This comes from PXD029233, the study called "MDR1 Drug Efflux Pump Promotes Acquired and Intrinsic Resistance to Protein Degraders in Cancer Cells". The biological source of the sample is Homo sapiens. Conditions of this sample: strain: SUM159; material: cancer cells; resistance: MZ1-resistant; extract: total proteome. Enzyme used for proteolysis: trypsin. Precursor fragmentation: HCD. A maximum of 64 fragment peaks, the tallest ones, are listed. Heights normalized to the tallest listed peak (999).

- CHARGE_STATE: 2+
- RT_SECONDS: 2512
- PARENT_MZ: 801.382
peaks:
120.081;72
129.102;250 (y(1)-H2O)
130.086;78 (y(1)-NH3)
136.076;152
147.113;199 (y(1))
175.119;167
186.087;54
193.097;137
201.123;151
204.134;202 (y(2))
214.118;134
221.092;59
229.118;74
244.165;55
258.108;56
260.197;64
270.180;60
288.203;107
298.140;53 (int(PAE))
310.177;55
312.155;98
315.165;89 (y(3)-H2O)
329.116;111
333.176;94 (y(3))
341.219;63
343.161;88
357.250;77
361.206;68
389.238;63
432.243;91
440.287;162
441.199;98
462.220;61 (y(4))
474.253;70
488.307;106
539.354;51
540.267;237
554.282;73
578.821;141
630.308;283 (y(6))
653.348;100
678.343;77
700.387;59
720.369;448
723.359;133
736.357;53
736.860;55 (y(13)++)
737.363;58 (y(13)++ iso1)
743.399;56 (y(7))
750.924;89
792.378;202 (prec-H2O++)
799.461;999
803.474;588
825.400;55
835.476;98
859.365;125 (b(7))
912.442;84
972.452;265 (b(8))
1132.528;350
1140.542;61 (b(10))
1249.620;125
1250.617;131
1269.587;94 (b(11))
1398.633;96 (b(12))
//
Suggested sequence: ERWGSNELPAEEGK
Estimated confidence: near certain, 99%
Close rivals: none close
Theoretical neutral mass: 1600.7481 Da
Bonds covered: 7 of 13
Protein's organism: Homo sapiens
Measured neutral mass: 1600.749 Da
Order taken from the database: R2-E7, P9-A10